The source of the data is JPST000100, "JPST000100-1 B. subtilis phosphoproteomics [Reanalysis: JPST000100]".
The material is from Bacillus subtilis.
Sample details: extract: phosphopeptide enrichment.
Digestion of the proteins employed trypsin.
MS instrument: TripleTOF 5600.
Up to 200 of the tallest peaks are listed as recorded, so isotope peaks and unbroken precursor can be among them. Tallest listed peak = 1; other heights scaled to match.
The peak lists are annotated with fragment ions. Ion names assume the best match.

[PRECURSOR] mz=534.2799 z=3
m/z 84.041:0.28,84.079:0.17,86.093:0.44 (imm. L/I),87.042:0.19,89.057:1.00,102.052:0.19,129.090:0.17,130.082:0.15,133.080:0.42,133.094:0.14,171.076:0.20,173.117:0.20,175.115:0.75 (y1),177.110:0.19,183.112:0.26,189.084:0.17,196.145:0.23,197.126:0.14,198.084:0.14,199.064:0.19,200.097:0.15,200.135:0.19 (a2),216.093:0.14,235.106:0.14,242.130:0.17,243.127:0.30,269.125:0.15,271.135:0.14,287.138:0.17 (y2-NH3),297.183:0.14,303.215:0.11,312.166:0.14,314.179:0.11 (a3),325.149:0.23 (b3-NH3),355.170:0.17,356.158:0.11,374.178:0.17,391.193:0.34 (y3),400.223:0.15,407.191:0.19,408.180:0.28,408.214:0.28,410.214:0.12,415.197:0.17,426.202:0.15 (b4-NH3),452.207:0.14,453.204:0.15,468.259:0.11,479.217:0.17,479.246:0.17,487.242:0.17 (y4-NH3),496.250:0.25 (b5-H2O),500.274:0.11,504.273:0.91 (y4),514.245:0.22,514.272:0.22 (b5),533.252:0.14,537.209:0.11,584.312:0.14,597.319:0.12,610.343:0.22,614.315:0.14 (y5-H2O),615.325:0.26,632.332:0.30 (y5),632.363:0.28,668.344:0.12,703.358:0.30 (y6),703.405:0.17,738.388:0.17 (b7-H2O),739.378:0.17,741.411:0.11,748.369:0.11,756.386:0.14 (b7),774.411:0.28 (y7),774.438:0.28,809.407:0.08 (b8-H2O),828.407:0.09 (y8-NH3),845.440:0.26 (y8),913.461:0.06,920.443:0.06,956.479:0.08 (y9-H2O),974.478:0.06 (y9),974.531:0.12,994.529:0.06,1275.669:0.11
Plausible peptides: {"QVNTALEAAAQLSER": "confident"}
Calculated mass: 1599.8216 Da
Precursor neutral mass: 1599.818 Da
Residues whose order the peaks leave open: Q1-A5, S13-E14